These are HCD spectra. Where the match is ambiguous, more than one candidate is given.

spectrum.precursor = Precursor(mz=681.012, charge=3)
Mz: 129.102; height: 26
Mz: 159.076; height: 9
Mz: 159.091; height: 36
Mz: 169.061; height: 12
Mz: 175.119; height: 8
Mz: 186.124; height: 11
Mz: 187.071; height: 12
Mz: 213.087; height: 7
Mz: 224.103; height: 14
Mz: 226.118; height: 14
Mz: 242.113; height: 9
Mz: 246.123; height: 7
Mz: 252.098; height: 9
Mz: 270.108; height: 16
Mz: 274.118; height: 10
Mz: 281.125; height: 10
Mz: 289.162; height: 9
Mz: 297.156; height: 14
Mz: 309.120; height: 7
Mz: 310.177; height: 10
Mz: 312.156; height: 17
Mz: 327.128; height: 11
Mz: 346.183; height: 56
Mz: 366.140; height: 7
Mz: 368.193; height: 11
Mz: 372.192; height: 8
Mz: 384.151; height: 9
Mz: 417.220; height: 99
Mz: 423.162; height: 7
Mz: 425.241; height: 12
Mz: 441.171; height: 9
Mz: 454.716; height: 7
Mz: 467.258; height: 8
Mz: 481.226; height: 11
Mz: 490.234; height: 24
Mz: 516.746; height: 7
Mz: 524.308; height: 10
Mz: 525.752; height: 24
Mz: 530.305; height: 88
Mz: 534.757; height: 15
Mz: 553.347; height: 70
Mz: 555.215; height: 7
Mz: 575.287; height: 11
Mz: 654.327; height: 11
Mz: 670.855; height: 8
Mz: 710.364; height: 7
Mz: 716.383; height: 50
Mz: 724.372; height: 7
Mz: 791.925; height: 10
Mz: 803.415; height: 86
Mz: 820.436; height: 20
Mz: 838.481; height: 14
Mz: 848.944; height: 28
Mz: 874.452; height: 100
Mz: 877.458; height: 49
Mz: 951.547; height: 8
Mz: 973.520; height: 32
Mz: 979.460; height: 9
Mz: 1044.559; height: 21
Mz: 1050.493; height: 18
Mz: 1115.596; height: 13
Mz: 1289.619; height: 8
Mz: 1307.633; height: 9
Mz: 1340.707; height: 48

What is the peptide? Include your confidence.
1. EGTGGGGGKPQAAVASWLAGGGR (99%)

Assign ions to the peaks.
mz,ion
159.076,a_2
159.091,W immonium
169.061,b_2-H2O
175.119,y_1
186.124,internal GK
187.071,b_2
226.118,internal PQ
246.123,internal SW-CO
270.108,b_3-H2O
274.118,internal SW
289.162,y_3
297.156,internal PQA
327.128,b_4-H2O
346.183,y_4
368.193,internal PQAA
384.151,b_5-H2O
417.220,y_5
441.171,b_6-H2O
454.716,b_11-H2O^2
467.258,internal PQAAV
490.234,b_12-H2O^2
525.752,b_13-H2O^2
530.305,y_6
534.757,b_13^2
555.215,b_8-H2O
575.287,b_14-H2O^2
670.855,y_14^2
716.383,y_7
791.925,y_17^2
803.415,y_8
820.436,y_18^2
848.944,y_19^2
874.452,y_9
877.458,y_20^2
973.520,y_10
979.460,b_12-H2O
1044.559,y_11
1050.493,b_13-H2O
1115.596,y_12
1307.633,b_16-H2O
1340.707,y_14